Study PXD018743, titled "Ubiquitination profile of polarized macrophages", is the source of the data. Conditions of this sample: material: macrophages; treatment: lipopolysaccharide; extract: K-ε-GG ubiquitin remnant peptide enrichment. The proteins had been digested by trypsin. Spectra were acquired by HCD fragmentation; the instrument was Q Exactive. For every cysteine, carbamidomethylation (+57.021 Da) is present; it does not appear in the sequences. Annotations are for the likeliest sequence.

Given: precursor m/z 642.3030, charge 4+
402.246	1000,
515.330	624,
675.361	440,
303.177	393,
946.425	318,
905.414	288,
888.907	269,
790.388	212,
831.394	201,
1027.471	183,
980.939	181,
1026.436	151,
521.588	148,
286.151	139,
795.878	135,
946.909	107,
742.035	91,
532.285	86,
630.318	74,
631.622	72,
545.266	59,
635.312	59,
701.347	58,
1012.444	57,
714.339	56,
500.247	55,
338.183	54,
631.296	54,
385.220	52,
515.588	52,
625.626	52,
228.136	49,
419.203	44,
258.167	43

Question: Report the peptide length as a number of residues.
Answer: 20 residues.

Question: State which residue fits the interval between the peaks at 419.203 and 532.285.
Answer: Delta = 113.082; match: leucine or isoleucine (L/I) (residue mass 113.084).

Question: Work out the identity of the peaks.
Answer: 303.177 is y2, 402.246 is y3, 515.330 is y4, 258.167 is y4^2, 675.361 is y5, 338.183 is y5^2, 790.388 is y6, 905.414 is y7, 419.203 is b3, 532.285 is b4, 1027.471 is b8, 635.312 is b9^2, 714.339 is b11^2, 795.878 is b12^2, 831.394 is b13^2, 888.907 is b14^2, 946.425 is b15^2, 1026.436 is b16^2, 286.151 is y2-NH3, 385.220 is y3-NH3, 228.136 is internal VQ

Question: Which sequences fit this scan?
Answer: FDRLPCTHK[+114.0429]GTYADDCLVQR, 99%

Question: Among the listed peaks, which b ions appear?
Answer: b3, b4, b8, b9, b11, b12, b13, b14, b15 and b16.

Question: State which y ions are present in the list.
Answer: y2, y3, y4, y5, y6 and y7.

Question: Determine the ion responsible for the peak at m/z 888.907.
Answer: m/z 888.907 is due to b14^2, that is, the first 14 residues (FDRLPCTHKGTYAD), charge 2+.